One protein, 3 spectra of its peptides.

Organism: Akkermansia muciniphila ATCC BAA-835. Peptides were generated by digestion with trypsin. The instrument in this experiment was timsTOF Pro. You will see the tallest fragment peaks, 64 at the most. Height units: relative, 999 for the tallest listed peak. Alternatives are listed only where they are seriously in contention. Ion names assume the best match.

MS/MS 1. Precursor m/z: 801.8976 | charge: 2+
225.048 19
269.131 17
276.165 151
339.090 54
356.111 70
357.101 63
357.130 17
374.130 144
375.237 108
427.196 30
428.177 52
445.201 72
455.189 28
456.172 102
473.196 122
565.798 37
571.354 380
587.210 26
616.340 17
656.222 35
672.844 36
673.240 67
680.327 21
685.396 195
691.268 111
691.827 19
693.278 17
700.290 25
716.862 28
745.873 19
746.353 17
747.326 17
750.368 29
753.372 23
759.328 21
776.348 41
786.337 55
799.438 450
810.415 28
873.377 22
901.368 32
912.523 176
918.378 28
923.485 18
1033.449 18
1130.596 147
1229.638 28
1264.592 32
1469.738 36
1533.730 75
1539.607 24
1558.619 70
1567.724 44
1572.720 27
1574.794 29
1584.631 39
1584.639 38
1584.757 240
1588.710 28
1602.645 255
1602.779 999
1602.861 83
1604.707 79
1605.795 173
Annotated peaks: 276.165 (y2); 357.101 (b4-NH3); 374.130 (b4); 375.237 (y3); 445.201 (a5); 455.189 (b5-H2O); 456.172 (b5-NH3); 473.196 (b5); 565.798 (y9^2); 571.354 (y5); 672.844 (y11^2); 685.396 (y6); 691.268 (b6); 786.337 (b7-H2O); 799.438 (y7); 901.368 (b8-NH3); 912.523 (y8); 1130.596 (y9); 1602.779 (p)
Top candidate: NGSDVW[Dioxidation]LNNPVVTR
Confidence in the match: fairly high

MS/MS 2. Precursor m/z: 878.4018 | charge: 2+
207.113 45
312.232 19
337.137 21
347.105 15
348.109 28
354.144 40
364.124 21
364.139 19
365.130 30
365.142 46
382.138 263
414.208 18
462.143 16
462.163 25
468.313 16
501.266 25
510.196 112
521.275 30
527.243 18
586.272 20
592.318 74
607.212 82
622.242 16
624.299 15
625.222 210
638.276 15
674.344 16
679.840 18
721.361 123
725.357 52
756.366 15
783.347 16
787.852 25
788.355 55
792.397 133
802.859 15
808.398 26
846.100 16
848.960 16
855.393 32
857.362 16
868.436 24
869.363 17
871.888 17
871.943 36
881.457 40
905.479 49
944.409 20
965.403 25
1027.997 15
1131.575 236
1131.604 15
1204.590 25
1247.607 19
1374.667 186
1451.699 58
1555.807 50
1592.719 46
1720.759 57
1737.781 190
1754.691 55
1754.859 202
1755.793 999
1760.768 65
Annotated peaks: 354.144 (a2); 364.124 (b2-H2O); 382.138 (b2); 462.163 (int. W[Dioxidation]QD); 510.196 (b3); 592.318 (y5); 607.212 (b4-H2O); 625.222 (b4); 721.361 (y6); 788.355 (y13-NH3^2); 792.397 (y7); 905.479 (y8); 1131.575 (y10); 1374.667 (y12); 1592.719 (y13); 1755.793 (p)
Top candidate: YW[Dioxidation]QDPELAEAFQAR
Confidence in the match: fairly high

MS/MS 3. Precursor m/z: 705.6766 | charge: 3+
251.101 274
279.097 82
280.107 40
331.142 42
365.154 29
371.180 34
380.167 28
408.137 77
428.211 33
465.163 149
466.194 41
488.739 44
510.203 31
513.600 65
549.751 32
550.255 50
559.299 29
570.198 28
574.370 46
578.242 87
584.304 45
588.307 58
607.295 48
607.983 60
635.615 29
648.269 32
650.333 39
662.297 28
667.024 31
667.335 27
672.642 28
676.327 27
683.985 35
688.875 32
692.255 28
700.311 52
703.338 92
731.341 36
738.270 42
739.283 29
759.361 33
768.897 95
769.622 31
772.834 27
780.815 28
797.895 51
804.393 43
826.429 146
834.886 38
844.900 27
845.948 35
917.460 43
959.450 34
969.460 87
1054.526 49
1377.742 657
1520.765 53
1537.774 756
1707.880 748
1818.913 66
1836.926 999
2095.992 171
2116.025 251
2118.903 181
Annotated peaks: 251.101 (a2); 279.097 (b2); 331.142 (int. GIC[Carbamidomethyl]); 408.137 (b3); 465.163 (b4); 574.370 (int. PIIHI); 578.242 (b5); 584.304 (y10^2); 588.307 (y5); 667.335 (y17^3); 703.338 (y6); 738.270 (b6); 804.393 (y7); 917.460 (y8); 1054.526 (y9); 1377.742 (y12); 1520.765 (y13-NH3); 1537.774 (y13); 1707.880 (y15); 1818.913 (y16-H2O); 1836.926 (y16)
Top candidate: DYEGIC[Carbamidomethyl]PIIHITN[Deamidated]AQNQK
Confidence in the match: fairly high

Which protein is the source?
Alpha-glucan phosphorylase (Amuc_0235, B2UMC9).

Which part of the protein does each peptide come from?
DYEGICPIIHITNAQNQK (286-303), YWQDPELAEAFQAR (304-317), NGSDVWLNNPVVTR (433-446).

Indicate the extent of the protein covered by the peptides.
Coverage: 46 of 554 residues, 8%.